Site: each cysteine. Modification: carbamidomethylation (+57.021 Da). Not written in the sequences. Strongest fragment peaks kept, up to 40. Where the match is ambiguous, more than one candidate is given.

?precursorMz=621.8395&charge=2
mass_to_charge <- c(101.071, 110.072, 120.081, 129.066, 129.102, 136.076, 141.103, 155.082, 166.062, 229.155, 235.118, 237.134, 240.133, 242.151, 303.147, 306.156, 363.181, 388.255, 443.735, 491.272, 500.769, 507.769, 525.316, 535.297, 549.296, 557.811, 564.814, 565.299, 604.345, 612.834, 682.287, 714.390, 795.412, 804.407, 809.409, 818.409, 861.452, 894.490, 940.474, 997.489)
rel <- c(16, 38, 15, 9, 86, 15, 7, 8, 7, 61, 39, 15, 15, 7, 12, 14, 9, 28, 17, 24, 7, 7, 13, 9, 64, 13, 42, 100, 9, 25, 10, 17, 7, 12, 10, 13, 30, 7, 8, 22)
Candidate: GAPRFGGSRAGPL (prob. 90%)
Modifications: none | Share of listed intensity explained: 36% | Protein match: Probable ATP-dependent RNA helicase DDX5 (DDX5, P17844) | Location: 17-29 | Organism: Homo sapiens | Precursor neutral mass: 1241.664 Da
Annotation:
y11-NH3++ 549.296
y2+ 229.155
y9+ 861.452
precursor-H2O++ 612.834
b11-NH3+ 997.489
y8+ 714.390
b9++ 443.735
a2+ 101.071
immonium F 120.081
y11++ 557.811
b2+ 129.066
b10-NH3+ 940.474
y10-NH3++ 500.769
b11++ 507.769

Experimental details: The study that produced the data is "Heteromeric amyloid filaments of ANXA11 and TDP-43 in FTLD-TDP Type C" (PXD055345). The sample was prepared from Homo sapiens. Digestion enzyme: chymotrypsin. Mass spectrometer: Q Exactive Plus. Fragmentation method: HCD.